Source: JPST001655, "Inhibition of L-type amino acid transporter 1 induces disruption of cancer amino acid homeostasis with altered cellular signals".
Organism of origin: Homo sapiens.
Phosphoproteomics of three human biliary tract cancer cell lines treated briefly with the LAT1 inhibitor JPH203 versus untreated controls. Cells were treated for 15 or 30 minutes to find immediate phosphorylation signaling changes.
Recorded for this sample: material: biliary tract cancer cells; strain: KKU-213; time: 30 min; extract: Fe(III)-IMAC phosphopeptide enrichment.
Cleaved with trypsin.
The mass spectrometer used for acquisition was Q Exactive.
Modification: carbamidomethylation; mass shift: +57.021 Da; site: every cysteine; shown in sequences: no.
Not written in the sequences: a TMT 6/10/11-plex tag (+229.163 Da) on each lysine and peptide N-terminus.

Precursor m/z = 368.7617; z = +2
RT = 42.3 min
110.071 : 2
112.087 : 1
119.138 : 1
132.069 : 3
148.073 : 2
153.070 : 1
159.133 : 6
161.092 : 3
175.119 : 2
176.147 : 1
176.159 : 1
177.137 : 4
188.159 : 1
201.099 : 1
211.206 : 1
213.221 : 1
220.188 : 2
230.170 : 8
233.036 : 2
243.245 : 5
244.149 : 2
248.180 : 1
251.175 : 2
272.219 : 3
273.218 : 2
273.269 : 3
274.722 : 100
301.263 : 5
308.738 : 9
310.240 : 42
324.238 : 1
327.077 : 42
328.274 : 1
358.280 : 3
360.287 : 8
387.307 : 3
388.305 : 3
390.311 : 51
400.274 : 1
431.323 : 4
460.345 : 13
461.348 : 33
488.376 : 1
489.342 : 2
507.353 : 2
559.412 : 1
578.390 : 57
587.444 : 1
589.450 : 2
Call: not identified
Precursor neutral mass: 735.509 Da